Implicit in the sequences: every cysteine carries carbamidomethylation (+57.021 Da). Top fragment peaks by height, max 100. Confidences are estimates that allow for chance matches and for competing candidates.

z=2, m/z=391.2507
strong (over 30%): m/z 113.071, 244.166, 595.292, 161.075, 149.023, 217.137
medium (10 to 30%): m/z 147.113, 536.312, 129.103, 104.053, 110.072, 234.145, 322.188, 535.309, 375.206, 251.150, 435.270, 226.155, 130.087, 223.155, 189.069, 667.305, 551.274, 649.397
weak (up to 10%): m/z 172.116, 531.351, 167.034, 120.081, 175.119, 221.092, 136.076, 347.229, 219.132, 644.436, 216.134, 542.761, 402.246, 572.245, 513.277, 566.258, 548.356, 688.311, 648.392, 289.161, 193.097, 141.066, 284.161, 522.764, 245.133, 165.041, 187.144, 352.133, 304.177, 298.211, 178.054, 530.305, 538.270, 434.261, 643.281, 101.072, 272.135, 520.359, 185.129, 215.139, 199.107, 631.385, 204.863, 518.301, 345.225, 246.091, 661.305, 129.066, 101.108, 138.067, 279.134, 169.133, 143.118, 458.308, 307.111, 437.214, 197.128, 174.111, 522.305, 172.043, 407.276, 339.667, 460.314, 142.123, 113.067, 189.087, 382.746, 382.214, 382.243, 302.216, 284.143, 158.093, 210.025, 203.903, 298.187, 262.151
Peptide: HLAILSK
Probability: 0.99
Modifications: none
Calculated monoisotopic mass: 780.4858 Da
Explained intensity: 22%
Backbone bonds with an ion: 6 of 6
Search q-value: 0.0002
Precursor neutral mass: 780.487 Da
Fragment ions: imm(K) 101.108, imm(H) 110.072, y(1)-H2O 129.103, y(1)-NH3 130.087, y(1) 147.113, y(2)-H2O 216.134, a(2) 223.155, y(2) 234.145, b(2) 251.150, b(3)-H2O 304.177, b(3) 322.188, y(3) 347.229, parent-H2O^2+ 382.243, a(4) 407.276, b(4) 435.270, y(4) 460.314, a(5) 520.359, y(5) 531.351, b(5) 548.356, y(6) 644.436

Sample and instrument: Sample: Homo sapiens. Recorded for this sample: strain: NB4; material: cells; genotype: BirA* ligase only (control); extract: neutravidin pulldown of biotinylated proteins; method: BioID, label-free DDA, Q Exactive HF-X. Peptides were generated by digestion with trypsin. Frag. method: HCD.